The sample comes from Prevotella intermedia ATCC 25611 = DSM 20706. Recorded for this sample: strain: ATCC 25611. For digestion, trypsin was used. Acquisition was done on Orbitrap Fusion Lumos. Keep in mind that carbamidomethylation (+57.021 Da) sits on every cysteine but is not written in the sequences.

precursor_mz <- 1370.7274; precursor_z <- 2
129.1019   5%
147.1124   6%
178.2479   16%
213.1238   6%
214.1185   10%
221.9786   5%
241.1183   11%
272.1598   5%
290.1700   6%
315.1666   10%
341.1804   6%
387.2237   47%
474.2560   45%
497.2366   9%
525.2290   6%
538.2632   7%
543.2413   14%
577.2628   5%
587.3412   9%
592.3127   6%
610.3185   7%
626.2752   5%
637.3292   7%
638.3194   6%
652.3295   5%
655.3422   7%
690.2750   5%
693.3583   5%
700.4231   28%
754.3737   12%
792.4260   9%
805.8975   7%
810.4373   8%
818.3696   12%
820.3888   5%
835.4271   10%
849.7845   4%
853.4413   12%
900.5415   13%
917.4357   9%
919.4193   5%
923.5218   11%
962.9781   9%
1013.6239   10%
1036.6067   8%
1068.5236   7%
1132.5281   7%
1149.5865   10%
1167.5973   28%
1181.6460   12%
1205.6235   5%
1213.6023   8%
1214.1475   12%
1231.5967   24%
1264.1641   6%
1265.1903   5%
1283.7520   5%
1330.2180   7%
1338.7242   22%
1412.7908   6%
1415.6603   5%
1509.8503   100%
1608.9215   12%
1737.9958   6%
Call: VNTPGSVSDM[+15.9949]KVPENGVLTVLISPE[+14.0157]K [90%]
Modified residues: oxidation on M10 and methylation on E25
Chemical formula: C119H202N30O41S
Error: +1.4 ppm
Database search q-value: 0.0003
Neutral mass: 2739.440 Da
Peaks accounted for: y1-H2O (129.1019) | y1 (147.1124) | PE[+14.0157]-CO internal (213.1238) | b2 (214.1185) | PE[+14.0157] internal (241.1183) | y2-H2O (272.1598) | y2 (290.1700) | b3 (315.1666) | PGSV internal (341.1804) | y3 (387.2237) | y4 (474.2560) | PENGV internal (497.2366) | b6-H2O (538.2632) | PGSVSD internal (543.2413) | y5 (587.3412) | PENGVL internal (610.3185) | b7-H2O (637.3292) | b7-NH3 (638.3194) | b7 (655.3422) | y6 (700.4231) | y8 (900.5415) | b19-NH3²⁺ (962.9781) | y9 (1013.6239) | b11 (1132.5281) | b12-CH4SO (1167.5973) | b12 (1231.5967) | y24²⁺ (1264.1641) | y12 (1283.7520) | precursor-CH4SO²⁺ (1338.7242) | y13 (1412.7908) | y14 (1509.8503) | y15 (1608.9215)